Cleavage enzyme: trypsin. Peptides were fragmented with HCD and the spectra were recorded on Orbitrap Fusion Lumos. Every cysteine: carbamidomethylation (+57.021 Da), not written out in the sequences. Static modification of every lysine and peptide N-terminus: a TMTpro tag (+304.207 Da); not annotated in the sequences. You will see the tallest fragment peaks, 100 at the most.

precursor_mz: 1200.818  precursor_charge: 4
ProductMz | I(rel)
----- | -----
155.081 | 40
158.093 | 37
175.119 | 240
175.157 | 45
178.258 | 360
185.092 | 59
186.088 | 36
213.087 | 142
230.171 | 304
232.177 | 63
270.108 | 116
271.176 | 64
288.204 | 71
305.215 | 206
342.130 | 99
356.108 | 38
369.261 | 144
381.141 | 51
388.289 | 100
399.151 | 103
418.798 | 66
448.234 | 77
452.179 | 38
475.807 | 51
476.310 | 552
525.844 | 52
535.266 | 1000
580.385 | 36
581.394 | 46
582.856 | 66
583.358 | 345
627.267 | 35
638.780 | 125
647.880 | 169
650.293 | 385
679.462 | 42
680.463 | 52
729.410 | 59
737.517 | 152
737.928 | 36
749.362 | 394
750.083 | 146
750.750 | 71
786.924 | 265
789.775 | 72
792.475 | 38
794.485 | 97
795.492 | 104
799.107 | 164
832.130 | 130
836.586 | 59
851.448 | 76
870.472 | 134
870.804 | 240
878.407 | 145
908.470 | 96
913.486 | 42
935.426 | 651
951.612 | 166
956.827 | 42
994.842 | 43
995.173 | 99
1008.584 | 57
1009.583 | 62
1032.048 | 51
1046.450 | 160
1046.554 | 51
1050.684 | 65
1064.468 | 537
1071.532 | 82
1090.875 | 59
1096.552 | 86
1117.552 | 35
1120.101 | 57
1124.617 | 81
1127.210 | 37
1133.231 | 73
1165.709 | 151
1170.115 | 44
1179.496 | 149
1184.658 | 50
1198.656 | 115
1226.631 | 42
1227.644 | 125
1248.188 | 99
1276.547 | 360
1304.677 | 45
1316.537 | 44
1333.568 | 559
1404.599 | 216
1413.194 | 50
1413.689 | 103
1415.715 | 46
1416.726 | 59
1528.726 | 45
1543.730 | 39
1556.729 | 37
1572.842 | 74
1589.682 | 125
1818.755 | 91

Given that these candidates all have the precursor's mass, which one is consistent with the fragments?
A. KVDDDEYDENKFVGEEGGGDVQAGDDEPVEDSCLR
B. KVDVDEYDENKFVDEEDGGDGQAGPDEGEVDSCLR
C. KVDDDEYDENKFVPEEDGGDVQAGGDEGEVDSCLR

B, which is KVDVDEYDENKFVDEEDGGDGQAGPDEGEVDSCLR. b and y ions that find a matching peak: 13 for A, 39 for B and 16 for C.

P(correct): 0.99
Explained peaks: 155.08 is internal GP, 158.09 is y_1-NH3, 175.12 is y_1, 185.09 is internal PD-CO, 186.09 is internal GQ, 213.09 is internal PD, 270.11 is internal GPD, 271.18 is y_2-NH3, 288.20 is y_2, 305.22 is whole tag, 342.13 is internal PDE, 369.26 is b_1²⁺, 399.15 is internal GPDE, 418.80 is b_2²⁺, 448.23 is y_3, 476.31 is b_3²⁺, 525.84 is b_4²⁺, 535.27 is y_4, 583.36 is b_5²⁺, 627.27 is internal PDEGEV, 638.78 is y_11²⁺, 647.88 is b_6²⁺, 650.29 is y_5, 729.41 is b_7²⁺, 737.52 is b_1, 749.36 is y_6, 750.08 is b_11³⁺, 786.92 is b_8²⁺, 799.11 is b_12³⁺, 832.13 is b_13³⁺, 836.59 is b_2, 851.45 is b_9²⁺, 870.47 is b_14³⁺, 870.80 is b_14³⁺ iso1, 878.41 is y_7, 908.47 is b_10²⁺, 913.49 is b_15³⁺, 935.43 is y_8, 951.61 is b_3, 994.84 is b_17³⁺, 995.17 is b_17³⁺ iso1, 1046.45 is y_9-H2O, 1050.68 is b_4, 1064.47 is y_9, 1124.62 is b_11²⁺, 1165.71 is b_5, 1179.50 is y_10, 1276.55 is y_11, 1316.54 is y_12-NH3, 1333.57 is y_12, 1404.60 is y_13, 1572.84 is b_8, 1589.68 is y_15, 1818.76 is y_18